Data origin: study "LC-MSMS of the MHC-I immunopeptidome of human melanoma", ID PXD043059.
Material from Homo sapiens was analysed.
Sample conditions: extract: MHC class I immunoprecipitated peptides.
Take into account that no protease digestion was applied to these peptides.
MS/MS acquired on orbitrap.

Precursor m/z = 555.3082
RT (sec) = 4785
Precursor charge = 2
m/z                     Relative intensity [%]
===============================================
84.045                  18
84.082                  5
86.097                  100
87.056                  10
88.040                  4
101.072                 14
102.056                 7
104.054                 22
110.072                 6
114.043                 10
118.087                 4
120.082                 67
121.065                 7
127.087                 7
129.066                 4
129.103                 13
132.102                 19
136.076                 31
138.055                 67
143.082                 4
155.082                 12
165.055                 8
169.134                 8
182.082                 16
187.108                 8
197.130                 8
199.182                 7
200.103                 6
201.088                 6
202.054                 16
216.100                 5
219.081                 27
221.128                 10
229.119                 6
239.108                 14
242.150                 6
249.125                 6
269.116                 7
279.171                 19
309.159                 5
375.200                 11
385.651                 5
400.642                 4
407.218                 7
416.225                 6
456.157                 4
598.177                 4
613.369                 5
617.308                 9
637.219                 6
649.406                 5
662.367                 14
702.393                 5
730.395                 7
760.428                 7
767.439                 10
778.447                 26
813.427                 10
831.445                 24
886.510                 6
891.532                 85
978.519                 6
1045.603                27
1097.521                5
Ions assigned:
132.102: y1 +I
279.171: y2 +F
649.406: y5 +RIT
778.447: y6 +E
891.532: y7 +L
219.081: b2 +AM(ox)
617.308: b5 +LER
309.159: b5 2+
730.395: b6 +I
831.445: b7 +T
416.225: b7 2+
978.519: b8 +F
155.082: b2-CH4SO
767.439: b7-CH4SO
813.427: b7-H2O
407.218: b7-H2O 2+
221.128: int TF-CO
249.125: int TF
84.045: Imm-E-H2O
86.097: Imm-L/I
102.056: Imm-E
104.054: Imm-M
120.082: Imm-F
Candidate: AM(ox)LERITFI (50%); AM(ox)IERITFI (50%)
Neutral mass: 1108.602 Da